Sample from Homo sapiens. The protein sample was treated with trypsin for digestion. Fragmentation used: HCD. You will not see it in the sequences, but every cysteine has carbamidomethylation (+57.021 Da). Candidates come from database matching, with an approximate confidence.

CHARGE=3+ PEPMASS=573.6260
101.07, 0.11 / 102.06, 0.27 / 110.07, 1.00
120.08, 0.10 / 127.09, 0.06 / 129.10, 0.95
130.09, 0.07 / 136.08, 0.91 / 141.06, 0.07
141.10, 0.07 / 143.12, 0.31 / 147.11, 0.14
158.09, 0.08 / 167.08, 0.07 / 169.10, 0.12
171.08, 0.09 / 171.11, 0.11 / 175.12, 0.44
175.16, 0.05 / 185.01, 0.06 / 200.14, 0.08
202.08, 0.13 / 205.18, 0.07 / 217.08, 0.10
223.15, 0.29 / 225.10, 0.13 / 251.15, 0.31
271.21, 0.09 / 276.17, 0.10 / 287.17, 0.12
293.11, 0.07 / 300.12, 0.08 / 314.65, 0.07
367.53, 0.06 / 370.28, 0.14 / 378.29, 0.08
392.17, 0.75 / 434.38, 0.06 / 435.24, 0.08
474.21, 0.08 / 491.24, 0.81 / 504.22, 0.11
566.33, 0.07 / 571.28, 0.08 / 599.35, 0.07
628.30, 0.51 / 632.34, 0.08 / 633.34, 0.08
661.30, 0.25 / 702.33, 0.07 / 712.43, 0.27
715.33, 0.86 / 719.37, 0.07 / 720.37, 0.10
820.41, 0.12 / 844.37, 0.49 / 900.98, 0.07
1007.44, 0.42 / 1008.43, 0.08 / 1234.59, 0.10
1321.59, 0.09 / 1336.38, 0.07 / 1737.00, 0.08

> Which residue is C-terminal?
Arginine, i.e. R.

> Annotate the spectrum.
- 175.12: y1 +R
- 392.17: y3 +GC
- 491.24: y4 +V
- 628.30: y5 +H
- 314.65: y5²⁺
- 715.33: y6 +S
- 844.37: y7 +E
- 1007.44: y8 +Y
- 504.22: y8²⁺
- 1321.59: y12
- 661.30: y12²⁺
- 599.35: b7
- 712.43: b8 +L
- 158.09: y1-NH3
- 474.21: y4-NH3
- 702.33: y13-NH3²⁺
- 169.10: b2-NH3
- 141.10: b3-H2O²⁺
- 271.21: a3
- 143.12: internal GL-CO
- 171.11: internal GL
- 202.08: internal SGG
- 217.08: internal ES
- 225.10: internal SH
- 293.11: internal YE
- 102.06: E immonium
- 110.07: H immonium
- 136.08: Y immonium

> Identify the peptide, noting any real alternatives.
#1 KGLVSGGLYESHVGCR - firm

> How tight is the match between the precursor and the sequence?
Theoretical m/z 573.6263; mass error -0.5 ppm.

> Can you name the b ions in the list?
b7 and b8.